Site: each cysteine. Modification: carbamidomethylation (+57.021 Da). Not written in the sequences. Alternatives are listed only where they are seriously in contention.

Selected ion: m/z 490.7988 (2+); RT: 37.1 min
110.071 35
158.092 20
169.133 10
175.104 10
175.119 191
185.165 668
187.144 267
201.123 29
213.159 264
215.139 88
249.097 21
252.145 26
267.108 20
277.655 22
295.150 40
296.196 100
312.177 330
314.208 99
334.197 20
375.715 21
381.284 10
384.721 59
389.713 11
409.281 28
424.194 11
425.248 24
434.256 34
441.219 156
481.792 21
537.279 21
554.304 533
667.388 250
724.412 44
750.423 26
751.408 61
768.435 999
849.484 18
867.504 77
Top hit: LVTILEHR
Assignment confidence: very high, 99%
Other candidates: n/a
Chemical formula: C44H77N13O12
Error: +1.6 ppm
Explained intensity: 97%
Observed mass: 979.583 Da
Order taken from the database: none
Peak identities: immonium H (110.071), y1-17 (158.092), y1 (175.119), a2 (185.165), int. TI-28 (187.144), int. VT (201.123), b2 (213.159), int. TI (215.139), int. EH-18 (249.097), int. EH (267.108), y4(2+) (277.655), y2-17 (295.150), b3-18 (296.196), y2 (312.177), b3 (314.208), y5(2+) (334.197), y6-18(2+) (375.715), y6(2+) (384.721), b4-18 (409.281), y3-17 (424.194), y7-18(2+) (425.248), y7(2+) (434.256), y3 (441.219), parent-18(2+) (481.792), y4-17 (537.279), y4 (554.304), y5 (667.388), y6-18 (750.423), y6-17 (751.408), y6 (768.435), y7 (867.504)

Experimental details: The sample derives from Homo sapiens. Enzyme: trypsin. Fragmentation used: HCD.